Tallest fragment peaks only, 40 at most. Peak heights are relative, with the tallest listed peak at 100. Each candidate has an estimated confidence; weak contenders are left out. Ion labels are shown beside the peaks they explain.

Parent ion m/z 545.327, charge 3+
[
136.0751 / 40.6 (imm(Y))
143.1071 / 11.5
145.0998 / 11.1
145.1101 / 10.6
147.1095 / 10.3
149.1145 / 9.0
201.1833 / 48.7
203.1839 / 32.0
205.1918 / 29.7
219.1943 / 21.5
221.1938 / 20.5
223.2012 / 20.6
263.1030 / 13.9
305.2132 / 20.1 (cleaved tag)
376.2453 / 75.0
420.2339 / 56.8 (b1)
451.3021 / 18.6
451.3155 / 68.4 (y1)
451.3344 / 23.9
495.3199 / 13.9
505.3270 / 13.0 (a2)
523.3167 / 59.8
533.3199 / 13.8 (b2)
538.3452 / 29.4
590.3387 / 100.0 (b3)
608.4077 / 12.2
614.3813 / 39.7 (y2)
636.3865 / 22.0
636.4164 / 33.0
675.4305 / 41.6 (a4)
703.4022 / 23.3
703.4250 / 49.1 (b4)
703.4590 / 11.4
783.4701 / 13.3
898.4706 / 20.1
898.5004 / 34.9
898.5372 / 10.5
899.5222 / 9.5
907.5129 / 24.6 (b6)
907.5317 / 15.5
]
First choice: [iTRAQ8plex]-DLGLFGLYK[iTRAQ8plex]
P(correct): 99%
Elemental formula: C64[13C]14H124N16[15N]2O19; Theoretical neutral mass: 1632.9701 Da; Intensity explained: 41%; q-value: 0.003; Protein: EF-hand domain-containing protein (SLC25A12, A0ABI7Z6T5); Protein's organism: Felis catus

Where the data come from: The sample derives from Felis catus. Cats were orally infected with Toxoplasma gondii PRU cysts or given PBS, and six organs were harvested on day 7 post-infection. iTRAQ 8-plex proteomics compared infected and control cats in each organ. The sample: time: 7 days post-infection. Cleavage enzyme: trypsin. The mass spectrometer was TripleTOF 5600.